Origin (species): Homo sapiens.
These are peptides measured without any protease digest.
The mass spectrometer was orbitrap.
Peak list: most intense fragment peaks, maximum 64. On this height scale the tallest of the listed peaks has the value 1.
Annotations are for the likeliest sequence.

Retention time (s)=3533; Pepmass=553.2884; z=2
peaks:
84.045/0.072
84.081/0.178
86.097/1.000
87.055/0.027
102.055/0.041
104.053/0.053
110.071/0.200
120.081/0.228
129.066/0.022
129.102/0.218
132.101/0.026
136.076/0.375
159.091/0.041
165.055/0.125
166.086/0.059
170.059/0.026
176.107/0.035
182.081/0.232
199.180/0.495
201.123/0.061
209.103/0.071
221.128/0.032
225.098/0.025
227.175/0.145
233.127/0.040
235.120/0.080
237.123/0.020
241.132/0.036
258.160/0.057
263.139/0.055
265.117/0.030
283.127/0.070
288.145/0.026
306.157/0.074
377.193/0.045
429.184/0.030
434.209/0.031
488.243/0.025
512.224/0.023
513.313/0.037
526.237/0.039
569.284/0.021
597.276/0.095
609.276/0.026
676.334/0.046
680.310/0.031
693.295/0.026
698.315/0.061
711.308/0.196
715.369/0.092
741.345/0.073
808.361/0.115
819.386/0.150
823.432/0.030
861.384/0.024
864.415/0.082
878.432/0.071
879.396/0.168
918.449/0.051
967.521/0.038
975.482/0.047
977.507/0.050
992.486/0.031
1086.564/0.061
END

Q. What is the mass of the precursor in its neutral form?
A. Applying (m/z − 1.00728) × 2 yields 1104.562 Da.

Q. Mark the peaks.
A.
- 182.081: y1+ +Y
- 283.127: y2+ +T
- 711.308: y6+
- 808.361: y7+ +P
- 879.396: y8+ +A
- 992.486: y9+ +I
- 227.175: b2+ +II
- 265.117: y2-H2O+
- 693.295: y6-H2O+
- 861.384: y8-H2O+
- 199.180: a2+
- 129.066: internal AG
- 209.103: internal HA
- 235.120: internal PH
- 306.157: internal APH
- 377.193: internal APHA
- 429.184: internal HAGY
- 526.237: internal PHAGY
- 86.097: immonium L/I
- 110.071: immonium H
- 136.076: immonium Y

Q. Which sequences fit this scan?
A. IIAPHAGYTY
Posterior probability: 99%
Runners-up: n/a

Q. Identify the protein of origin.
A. Protein MEMO1 (MEMO1, Q9Y316), residues 45 to 54.

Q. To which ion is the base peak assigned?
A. The peak at m/z 86.097 is the ion immonium L/I, which here means the immonium ion of leucine or isoleucine.

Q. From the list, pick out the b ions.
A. b2.

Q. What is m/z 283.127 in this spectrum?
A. For m/z 283.127, the assignment is y2+: the last 2 residues (TY), charge 1+.